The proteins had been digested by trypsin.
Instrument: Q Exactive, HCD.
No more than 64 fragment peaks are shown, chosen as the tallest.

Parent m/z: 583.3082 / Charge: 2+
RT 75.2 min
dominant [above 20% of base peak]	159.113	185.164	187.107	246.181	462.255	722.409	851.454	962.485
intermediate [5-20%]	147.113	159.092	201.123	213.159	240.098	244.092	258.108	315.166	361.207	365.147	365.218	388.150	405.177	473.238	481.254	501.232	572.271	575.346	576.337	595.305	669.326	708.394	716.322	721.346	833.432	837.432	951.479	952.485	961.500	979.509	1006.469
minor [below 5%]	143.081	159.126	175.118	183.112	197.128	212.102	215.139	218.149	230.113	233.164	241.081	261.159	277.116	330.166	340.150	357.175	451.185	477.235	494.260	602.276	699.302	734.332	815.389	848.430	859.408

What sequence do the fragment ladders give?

Charge 2+ and m/z 583.3082 put the neutral mass of the precursor at 1164.602 Da.

Reading from the C-terminal end, the y series starts at water plus a proton (19.018):
y1 147.113: +128.095 = K
y2 246.181: +99.068 = V
y3 361.207: +115.026 = D
y4 462.255: +101.048 = T
y5 575.346: +113.091 = L/I
y6 722.409: +147.063 = F
y7 851.454: +129.045 = E
y8 979.509: +128.055 = Q
Last y ion to MH+: 186.10 = a gap that may be S + V (this step gives no order)

Start at 1.007 (a proton) and follow the b series from the N-terminus:
b2 187.107: +186.100 = a gap that may be S + V (this step gives no order)
b3 315.166: +128.059 = Q

The steps fix <gap 186.100>QEFLTDVK, where a mass stands for residues that they leave open. L = Leu or Ile.

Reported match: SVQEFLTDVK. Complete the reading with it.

186.100: SV, 186.100 by calculation
Peptide mass: 1164.603 Da (calculated).

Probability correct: 0.99
Fragment matches: 147.113 is y1, 159.113 is a2, 187.107 is b2, 197.128 is internal LT-H2O, 215.139 is internal LT, 230.113 is internal QE-CO, 233.164 is internal FL-CO, 240.098 is internal QE-H2O, 246.181 is y2, 258.108 is internal QE, 261.159 is internal FL, 277.116 is internal EF, 315.166 is b3, 330.166 is internal LTD, 357.175 is internal VQE, 361.207 is y3, 405.177 is internal QEF, 462.255 is y4, 477.235 is internal FLTD, 481.254 is y8-H2O++, 575.346 is y5, 722.409 is y6, 833.432 is y7-H2O, 851.454 is y7, 961.500 is y8-H2O, 962.485 is y8-NH3, 979.509 is y8